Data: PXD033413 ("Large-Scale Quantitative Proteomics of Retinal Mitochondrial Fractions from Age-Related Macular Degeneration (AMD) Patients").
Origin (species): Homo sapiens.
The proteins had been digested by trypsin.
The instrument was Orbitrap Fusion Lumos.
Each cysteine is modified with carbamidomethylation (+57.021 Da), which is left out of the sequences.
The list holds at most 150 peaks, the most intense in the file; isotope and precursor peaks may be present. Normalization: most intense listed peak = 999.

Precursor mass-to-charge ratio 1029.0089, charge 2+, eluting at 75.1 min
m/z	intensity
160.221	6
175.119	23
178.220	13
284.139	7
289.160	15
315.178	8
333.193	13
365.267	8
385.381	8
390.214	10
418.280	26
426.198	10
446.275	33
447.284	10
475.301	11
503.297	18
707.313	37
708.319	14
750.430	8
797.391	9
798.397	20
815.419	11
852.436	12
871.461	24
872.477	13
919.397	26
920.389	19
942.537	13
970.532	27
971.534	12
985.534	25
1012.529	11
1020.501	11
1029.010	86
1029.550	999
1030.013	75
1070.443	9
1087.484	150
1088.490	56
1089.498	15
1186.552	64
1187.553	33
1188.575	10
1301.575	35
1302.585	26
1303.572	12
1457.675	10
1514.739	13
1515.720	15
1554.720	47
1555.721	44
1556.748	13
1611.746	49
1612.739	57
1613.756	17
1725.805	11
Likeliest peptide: KGFIGPGVDVPAPDMNTGER (confidence 99%)
Modified residues: none
Elemental formula: C89H141N25O29S
Theoretical neutral mass: 2056.0048 Da
Intensity explained: 43%
Bonds covered: 11 of 19
Species: Homo sapiens
Precursor neutral mass: 2056.003 Da
Fragment annotation: [(175.119, "y1"), (315.178, "b3-H2O"), (333.193, "b3"), (418.280, "a4"), (446.275, "b4"), (475.301, "a5"), (503.297, "b5"), (707.313, "y6"), (708.319, "y6 13C"), (798.397, "b16++"), (871.461, "b9"), (919.397, "y8"), (942.537, "a10"), (970.532, "b10"), (971.534, "b10 13C"), (1020.501, "precursor-NH3++"), (1029.010, "precursor++"), (1070.443, "y10-NH3"), (1087.484, "y10"), (1088.490, "y10 13C"), (1089.498, "y10 13C2"), (1186.552, "y11"), (1187.553, "y11 13C"), (1301.575, "y12"), (1302.585, "y12 13C"), (1457.675, "y14"), (1554.720, "y15"), (1555.721, "y15 13C"), (1611.746, "y16"), (1612.739, "y16 13C"), (1613.756, "y16 13C2")]